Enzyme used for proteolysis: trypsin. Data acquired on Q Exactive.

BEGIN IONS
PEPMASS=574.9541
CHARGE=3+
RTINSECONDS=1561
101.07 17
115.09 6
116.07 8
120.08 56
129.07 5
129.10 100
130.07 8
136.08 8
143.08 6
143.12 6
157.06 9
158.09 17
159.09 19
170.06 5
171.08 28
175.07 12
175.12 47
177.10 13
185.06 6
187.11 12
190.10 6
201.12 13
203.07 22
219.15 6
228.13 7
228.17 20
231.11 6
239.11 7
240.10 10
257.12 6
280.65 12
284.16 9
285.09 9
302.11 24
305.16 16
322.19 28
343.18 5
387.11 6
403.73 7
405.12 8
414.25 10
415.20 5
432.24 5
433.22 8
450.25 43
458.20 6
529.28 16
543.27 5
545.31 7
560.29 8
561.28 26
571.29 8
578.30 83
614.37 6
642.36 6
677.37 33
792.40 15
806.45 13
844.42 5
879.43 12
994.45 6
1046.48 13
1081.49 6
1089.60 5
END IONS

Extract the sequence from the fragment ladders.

The precursor is at m/z 574.9541, its charge is 3+, and its neutral mass is 1721.840 Da.

y ions, from the C-terminus, starting at water plus a proton (19.018):
y1 175.12: +156.10 = R
y2 322.19: +147.07 = F
y3 450.25: +128.06 = Q
y4 578.30: +128.05 = Q
y5 677.37: +99.07 = V
y6 792.40: +115.03 = D
y7 879.43: +87.03 = S
y8 994.45: +115.02 = D
y9 1081.49: +87.04 = S
From the end of the y ladder to the whole peptide (MH+): 641.36 = residues left unassigned

b series | from N-terminus | start H+ (1.007):
b2 228.17: +227.16 = a gap that may be K + V (this step gives no order)
b3 414.25: +186.08 = W
b4 529.28: +115.03 = D
b5 642.36: +113.08 = L/I
b7 844.42: +202.06 = a gap that may be A + M, or D + S (this step gives no order)
b9 1046.48: +202.06 = a gap that may be A + M, or D + S (this step gives no order)

Result: <227.16>WDLSDSDVQQFR, incomplete where a mass is shown. I and L are not distinguished.

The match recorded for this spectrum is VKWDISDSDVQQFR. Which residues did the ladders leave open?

- VK: calculated 227.163, observed 227.16
The whole peptide comes to 1721.837 Da, against 1721.840 measured.

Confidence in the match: confident
Assigned peaks: imm. Q = 101.07, imm. F = 120.08, y1-NH3 = 158.09, imm. W = 159.09, int. SD-CO = 175.07, y1 = 175.12, int. SD-H2O = 185.06, int. IS = 201.12, int. SD = 203.07, int. VQ = 228.13, b2 = 228.17, int. QQ = 257.12, int. WD = 302.11, y2-NH3 = 305.16, y2 = 322.19, int. SDSD = 405.12, b3 = 414.25, int. WDI = 415.20, y3-H2O = 432.24, y3-NH3 = 433.22, y3 = 450.25, b4 = 529.28, y4-H2O = 560.29, y4-NH3 = 561.28, y4 = 578.30, a5 = 614.37, b5 = 642.36, y5 = 677.37, y6 = 792.40, b7 = 844.42, y7 = 879.43, y8 = 994.45, b9 = 1046.48, y9 = 1081.49